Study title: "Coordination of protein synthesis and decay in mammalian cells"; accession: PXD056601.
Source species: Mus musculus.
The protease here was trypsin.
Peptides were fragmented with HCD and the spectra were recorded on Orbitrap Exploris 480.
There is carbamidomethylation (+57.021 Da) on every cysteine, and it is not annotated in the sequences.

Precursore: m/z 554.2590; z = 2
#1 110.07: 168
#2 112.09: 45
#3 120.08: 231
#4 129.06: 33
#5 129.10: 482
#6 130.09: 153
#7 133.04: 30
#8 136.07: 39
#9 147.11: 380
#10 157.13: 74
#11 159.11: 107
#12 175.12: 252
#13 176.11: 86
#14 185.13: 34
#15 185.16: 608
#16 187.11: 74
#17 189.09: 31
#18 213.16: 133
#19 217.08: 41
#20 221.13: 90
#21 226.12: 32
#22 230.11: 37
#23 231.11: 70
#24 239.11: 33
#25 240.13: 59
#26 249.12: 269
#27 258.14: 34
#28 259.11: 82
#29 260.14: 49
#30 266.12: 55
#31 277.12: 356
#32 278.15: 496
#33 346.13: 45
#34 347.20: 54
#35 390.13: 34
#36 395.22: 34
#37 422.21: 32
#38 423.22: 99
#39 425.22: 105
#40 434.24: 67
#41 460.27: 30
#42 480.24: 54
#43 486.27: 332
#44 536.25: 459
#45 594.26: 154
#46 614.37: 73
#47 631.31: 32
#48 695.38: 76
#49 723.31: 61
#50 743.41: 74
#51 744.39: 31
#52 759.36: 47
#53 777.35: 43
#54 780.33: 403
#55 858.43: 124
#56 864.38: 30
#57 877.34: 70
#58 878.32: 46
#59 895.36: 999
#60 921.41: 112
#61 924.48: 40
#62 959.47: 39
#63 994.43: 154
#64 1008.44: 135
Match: VSGSSDDLAEK
Certainty: good
Next best: none found
Monoisotopic mass: 1106.5091 Da | Precursor error: -5.1 ppm | Bonds covered: 7 of 10 | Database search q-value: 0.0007 | Source protein: DNA excision repair protein ERCC-5 (Ercc5, P35689) | Organism: Mus musculus | Precursor neutral mass: 1106.503 Da | Stretches of unproven order: S5-D7, A9-E10
Assignments: y1-H2O = 129.10, y1-NH3 = 130.09, y1 = 147.11, a2 = 159.11, b2 = 187.11, b3-H2O = 226.12, y2-H2O = 258.14, y3 = 347.20, y4 = 460.27, y7-H2O = 759.36, y7 = 777.35, y8 = 864.38, y9 = 921.41, y10 = 1008.44
Probably co-isolated: LVDGECSTAR (2+, m/z 554.26): y1 = 175.12, b2 = 213.16, y4 = 434.24, y7 = 780.33, y8 = 895.36, y9 = 994.43